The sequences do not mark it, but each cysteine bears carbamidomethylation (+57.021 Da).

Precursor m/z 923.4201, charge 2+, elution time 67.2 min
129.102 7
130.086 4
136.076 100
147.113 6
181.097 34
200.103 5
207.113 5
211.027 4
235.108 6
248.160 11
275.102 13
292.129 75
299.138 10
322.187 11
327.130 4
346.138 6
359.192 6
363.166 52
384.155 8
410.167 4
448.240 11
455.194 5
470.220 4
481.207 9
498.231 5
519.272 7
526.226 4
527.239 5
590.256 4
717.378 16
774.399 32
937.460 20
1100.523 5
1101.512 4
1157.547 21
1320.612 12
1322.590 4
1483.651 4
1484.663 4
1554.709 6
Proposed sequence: YQAYYGYYGPTAAETK (almost certain)
Molecular formula: C87H116N18O27 | Calculated monoisotopic mass: 1844.8257 Da | Explained intensity: 83% | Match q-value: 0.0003 | Measured neutral mass: 1844.826 Da
Ions assigned: 136.076: imm. Y, 292.129: b2, 363.166: b3, 774.399: y8, 1157.547: y11, 937.460: y9, 717.378: y7, 275.102: b2-NH3, 1320.612: y12, 248.160: y2, 448.240: y4, 481.207: internal-YYGP, 384.155: internal-YYG, 129.102: y1-H2O, 519.272: y5, 147.113: y1, 1554.709: y14, 359.192: y3-H2O, 346.138: b3-NH3, 235.108: internal-AY, 498.231: a4, 200.103: internal-QA, 1100.523: y10, 207.113: internal-AY-CO, 455.194: internal-AYYG, 130.086: y1-NH3, 470.220: internal-PTAAE, 526.226: b4

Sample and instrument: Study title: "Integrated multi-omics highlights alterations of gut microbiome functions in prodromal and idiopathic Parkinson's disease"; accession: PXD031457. Sample details: organism: human gut metagenome; material: feces. The digestion used trypsin. The mass spectrometer used for acquisition was Q Exactive HF.